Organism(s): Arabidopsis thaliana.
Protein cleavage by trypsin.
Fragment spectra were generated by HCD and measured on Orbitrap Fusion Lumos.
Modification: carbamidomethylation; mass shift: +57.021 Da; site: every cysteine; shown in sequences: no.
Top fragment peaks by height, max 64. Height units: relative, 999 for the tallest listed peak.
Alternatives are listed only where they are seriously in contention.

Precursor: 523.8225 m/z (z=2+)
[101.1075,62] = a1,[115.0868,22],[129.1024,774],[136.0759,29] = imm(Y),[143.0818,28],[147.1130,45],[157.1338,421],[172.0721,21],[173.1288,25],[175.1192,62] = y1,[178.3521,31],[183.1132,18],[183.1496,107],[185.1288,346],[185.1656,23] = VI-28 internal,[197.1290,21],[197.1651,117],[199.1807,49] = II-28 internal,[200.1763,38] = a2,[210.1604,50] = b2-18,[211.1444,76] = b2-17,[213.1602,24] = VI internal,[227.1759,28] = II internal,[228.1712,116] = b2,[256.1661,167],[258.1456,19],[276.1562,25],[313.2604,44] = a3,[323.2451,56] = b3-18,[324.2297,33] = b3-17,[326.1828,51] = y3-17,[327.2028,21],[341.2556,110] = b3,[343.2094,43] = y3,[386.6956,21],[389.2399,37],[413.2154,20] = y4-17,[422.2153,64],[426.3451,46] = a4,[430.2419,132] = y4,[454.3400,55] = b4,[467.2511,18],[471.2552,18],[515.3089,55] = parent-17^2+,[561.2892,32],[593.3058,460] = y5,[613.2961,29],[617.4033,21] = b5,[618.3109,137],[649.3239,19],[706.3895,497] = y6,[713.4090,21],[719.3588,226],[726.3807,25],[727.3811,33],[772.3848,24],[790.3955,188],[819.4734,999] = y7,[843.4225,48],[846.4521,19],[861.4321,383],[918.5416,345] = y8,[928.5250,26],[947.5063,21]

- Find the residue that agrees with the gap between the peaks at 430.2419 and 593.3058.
  Measured gap 163.0639 versus residue mass 163.0633: a match to tyrosine (Y).

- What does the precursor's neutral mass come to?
  It comes to 1045.630 Da, via (m/z − 1.00728) × 2.

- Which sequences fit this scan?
  KVIIYSPAR
Certainty: 0.99
Another precursor seems to contribute: ALAATGGDLEK, charge 2, m/z 523.28; its peaks: y1 147.1130, b2 185.1288, b3 256.1661, y2 276.1562, b4 327.2028, y3 389.2399, y5 561.2892, y6 618.3109, y7 719.3588, y8 790.3955, y9 861.4321